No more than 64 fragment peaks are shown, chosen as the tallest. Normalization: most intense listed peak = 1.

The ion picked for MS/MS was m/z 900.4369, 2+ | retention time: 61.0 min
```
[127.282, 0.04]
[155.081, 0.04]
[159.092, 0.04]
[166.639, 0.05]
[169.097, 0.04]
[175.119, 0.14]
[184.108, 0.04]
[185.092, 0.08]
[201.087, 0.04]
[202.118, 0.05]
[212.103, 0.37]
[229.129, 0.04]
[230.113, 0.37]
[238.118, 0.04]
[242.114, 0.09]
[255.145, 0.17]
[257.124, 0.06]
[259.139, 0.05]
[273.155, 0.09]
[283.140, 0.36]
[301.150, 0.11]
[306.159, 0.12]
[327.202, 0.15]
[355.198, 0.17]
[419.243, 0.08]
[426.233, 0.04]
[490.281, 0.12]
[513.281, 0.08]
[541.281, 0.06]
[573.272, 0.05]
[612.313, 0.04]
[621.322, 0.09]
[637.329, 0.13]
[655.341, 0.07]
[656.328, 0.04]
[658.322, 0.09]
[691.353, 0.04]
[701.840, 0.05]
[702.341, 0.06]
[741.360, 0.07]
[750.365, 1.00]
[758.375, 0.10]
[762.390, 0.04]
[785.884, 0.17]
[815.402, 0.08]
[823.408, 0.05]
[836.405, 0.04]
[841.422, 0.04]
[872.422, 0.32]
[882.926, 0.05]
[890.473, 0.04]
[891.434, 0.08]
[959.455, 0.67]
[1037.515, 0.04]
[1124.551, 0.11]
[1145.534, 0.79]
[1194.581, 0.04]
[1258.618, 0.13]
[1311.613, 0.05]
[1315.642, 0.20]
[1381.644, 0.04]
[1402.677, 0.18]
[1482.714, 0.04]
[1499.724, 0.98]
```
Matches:
1. AGTAPSGLWSGGHMAIMR, probability 99%
Modifications: none | Theoretical neutral mass: 1798.8607 Da | Matched intensity: 85% | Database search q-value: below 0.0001 | From protein: Murein endopeptidase, Metallo peptidase, MEROPS family M74 (Pden_2659, A1B5F2) | Protein positions: 157-174 | Order taken from the database: A1-G2
Matched peaks:
159.092: Imm-W
169.097: internal-AP
175.119: y1
185.092: internal-PS
202.118: a3
212.103: b3-18
230.113: b3
242.114: internal-PSG
273.155: a4
283.140: b4-18
301.150: b4
306.159: y2
355.198: internal-PSGL
419.243: y3
490.281: y4
573.272: y10(2+)
621.322: y5
637.329: b8-18
655.341: b8
658.322: y12(2+)
701.840: y13(2+)
702.341: y13(2+) M+1
741.360: y6-17
750.365: y14(2+)
758.375: y6
785.884: y15(2+)
815.402: y7
823.408: b9-18
836.405: y16(2+)
841.422: b9
872.422: y8
891.434: precursor-18(2+)
959.455: y9
1145.534: y10
1258.618: y11
1315.642: y12
1381.644: b15
1402.677: y13
1499.724: y14
Likely interfering peptide: AEFNDVSFQAGTVGMAR, 2+, precursor 900.42. Ions: b2 201.087, y7 691.353, y8 762.390, y10 1037.515, y11 1124.551

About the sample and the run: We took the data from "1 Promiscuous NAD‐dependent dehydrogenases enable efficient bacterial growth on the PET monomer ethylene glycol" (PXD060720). Material from Paracoccus denitrificans SD1 was analysed. Recorded for this sample: material: cells. Digestion protease: trypsin. Instrument used: Orbitrap Exploris 480. Fragmentation used: HCD.